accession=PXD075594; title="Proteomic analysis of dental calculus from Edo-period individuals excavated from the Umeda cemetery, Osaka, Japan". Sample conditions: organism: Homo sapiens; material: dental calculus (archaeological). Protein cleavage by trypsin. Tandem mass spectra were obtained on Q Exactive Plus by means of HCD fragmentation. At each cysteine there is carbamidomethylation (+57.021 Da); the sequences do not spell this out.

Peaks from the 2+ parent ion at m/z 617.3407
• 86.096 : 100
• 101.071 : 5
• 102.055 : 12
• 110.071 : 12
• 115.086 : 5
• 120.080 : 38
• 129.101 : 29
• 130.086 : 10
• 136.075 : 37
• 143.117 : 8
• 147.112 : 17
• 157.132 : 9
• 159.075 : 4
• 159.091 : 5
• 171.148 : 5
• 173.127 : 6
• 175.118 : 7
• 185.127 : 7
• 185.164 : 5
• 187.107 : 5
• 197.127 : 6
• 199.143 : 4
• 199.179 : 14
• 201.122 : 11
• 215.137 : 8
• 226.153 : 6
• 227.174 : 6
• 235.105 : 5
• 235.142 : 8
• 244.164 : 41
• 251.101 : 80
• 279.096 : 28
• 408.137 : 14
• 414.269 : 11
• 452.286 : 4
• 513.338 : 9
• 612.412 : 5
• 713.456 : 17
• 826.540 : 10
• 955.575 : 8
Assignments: 147.112 y1 +K, 244.164 y2 +P, 414.269 y4 +GL, 513.338 y5 +V, 713.456 y7 +TV, 826.540 y8 +L, 955.575 y9 +E, 279.096 b2 +DY, 408.137 b3 +E, 129.101 y1-H2O, 130.086 y1-NH3, 226.153 y2-H2O, 251.101 a2, 171.148 int(VV-CO), 173.127 int(TV-CO), 197.127 int(LT-H2O), 199.143 int(VV), 201.122 int(TV), 215.137 int(LT), 86.096 immonium L/I, 102.055 immonium E, 136.075 immonium Y
Interpretation: DYELTVVGLPK (confidence 0.99)
Molecular formula: C57H92N12O18 | Monoisotopic mass: 1232.6653 Da | Mass error: +1.3 ppm | Cleavages seen: 7 of 10 | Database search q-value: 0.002 | Measured neutral mass: 1232.667 Da | Peptide ends: one end was not made by the enzyme | Order not shown by the fragments: D1-Y2, T5-V6, G8-L9